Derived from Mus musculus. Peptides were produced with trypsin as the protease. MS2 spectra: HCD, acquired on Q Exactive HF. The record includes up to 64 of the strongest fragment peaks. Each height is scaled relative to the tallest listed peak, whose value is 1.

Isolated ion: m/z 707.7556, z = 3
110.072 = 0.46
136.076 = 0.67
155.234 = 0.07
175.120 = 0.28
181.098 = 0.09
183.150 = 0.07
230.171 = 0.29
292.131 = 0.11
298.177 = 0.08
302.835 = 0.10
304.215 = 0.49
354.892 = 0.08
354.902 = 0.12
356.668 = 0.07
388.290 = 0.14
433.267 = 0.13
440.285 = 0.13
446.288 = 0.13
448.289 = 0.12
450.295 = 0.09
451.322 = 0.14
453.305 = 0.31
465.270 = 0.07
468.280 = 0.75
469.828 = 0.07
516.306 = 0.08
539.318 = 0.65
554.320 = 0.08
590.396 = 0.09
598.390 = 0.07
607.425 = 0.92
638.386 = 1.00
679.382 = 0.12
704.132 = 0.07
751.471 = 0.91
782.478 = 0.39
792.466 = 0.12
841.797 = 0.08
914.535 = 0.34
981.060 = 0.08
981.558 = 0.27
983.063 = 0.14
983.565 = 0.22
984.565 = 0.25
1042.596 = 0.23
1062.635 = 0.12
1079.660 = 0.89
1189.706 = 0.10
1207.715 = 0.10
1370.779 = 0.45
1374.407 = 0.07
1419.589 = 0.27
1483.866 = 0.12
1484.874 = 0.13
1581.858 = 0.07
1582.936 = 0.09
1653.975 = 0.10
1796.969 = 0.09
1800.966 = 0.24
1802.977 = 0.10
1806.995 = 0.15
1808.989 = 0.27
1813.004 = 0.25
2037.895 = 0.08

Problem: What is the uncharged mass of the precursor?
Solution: By the relation M = (m/z − 1.00728) × 3, M is 2120.245 Da.

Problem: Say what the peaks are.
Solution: y1 = 175.120, y2 = 607.425, y2²⁺ = 304.215, y6 = 1079.660, y7 = 1207.715, y8 = 1370.779, y9 = 1483.866, y10 = 1582.936, y11 = 1653.975, b1 = 468.280, b2 = 539.318, b3 = 638.386, b4 = 751.471, b5 = 914.535, b6 = 1042.596, y2-NH3 = 590.396, y6-NH3 = 1062.635, y7-H2O = 1189.706, a1 = 440.285, int YQ = 292.131, imm Y = 136.076, y9 iso1 = 1484.874

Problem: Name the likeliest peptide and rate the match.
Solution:
- (tmtpro)-YAVLYQPLFDK(tmtpro)R (very high, 99%)